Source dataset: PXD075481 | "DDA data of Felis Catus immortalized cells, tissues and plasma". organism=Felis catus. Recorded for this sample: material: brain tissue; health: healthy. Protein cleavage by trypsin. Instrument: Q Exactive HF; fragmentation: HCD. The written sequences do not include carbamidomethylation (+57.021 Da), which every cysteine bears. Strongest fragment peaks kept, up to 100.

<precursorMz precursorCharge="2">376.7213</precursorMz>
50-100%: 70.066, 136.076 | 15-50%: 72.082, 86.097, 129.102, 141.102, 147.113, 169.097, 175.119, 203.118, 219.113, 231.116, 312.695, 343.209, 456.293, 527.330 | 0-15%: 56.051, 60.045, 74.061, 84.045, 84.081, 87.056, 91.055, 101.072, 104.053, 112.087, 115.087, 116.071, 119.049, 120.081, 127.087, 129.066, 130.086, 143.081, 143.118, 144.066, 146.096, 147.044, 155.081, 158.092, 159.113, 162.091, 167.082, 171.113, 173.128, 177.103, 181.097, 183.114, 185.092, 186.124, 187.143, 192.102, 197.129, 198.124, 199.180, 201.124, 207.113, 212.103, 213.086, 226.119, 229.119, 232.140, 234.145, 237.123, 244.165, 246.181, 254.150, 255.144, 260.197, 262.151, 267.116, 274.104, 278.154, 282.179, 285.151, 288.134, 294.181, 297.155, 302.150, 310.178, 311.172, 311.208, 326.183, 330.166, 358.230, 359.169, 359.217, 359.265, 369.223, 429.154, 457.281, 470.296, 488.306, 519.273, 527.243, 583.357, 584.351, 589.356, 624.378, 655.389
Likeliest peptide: AGPALPAR
Certainty: probable, 90%
Runners-up: none close
Molecular formula: C33H57N11O9
Theoretical neutral mass: 751.4341 Da
Intensity explained: 36%
Bonds covered: 5 of 7
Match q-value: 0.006
Protein match: Cyclic nucleotide-binding domain-containing protein (HCN2, A0ABI8AF17)
Species: Felis catus
Measured neutral mass: 751.428 Da
Ions assigned:
- 70.066: immonium P
- 86.097: immonium L/I
- 101.072: a2+
- 112.087: immonium R-NH3
- 129.066: b2+
- 158.092: y1-NH3+
- 175.119: y1+
- 198.124: a3+
- 226.119: b3+
- 282.179: internal-PAL
- 297.155: b4+
- 312.695: y6++
- 326.183: y3-NH3+
- 343.209: y3+
- 456.293: y4+
- 527.330: y5+
- 624.378: y6+